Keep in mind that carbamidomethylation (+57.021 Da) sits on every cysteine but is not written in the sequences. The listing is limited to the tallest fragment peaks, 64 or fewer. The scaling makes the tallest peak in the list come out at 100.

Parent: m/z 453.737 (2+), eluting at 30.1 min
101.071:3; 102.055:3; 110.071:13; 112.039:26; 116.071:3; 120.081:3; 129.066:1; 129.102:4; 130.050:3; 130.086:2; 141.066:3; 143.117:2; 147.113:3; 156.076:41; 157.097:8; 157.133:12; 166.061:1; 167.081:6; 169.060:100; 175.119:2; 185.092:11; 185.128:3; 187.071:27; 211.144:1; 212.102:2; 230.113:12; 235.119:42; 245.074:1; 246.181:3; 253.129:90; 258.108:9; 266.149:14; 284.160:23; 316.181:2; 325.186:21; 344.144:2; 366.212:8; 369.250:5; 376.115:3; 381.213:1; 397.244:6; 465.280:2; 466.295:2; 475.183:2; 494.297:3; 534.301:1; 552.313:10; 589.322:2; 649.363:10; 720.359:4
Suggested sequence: [Acetyl]-SGAPSVLPH (high)
PTMs: acetylation on the N-terminus
Elemental formula: C40H63N11O13
Calculated mass: 905.4607 Da
Matched intensity: 83%
Cleavages seen: 8 of 8
Organism: Homo sapiens
Precursor neutral mass: 905.459 Da
Annotation:
101.071  int GA-CO
102.055  a1
110.071  immonium H
129.066  int GA
130.050  b1
156.076  y1
157.097  int PS-CO
167.081  int PS-H2O
169.060  b2-H2O
185.092  int PS
187.071  b2
211.144  int LP
230.113  a3
235.119  y2-H2O
253.129  y2
258.108  b3
266.149  int PSV-H2O
284.160  int PSV
316.181  y6-H2O^2
325.186  y6^2
366.212  y3
397.244  int PSVL
465.280  y4
494.297  int PSVLP
534.301  y5-H2O
552.313  y5
649.363  y6

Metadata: Organism of origin: Homo sapiens. Recorded for this sample: run type: fraction series; material: post-mortem brain tissue; clinical group: dementia; fraction: ERLIC fraction 07. Acquired with HCD fragmentation.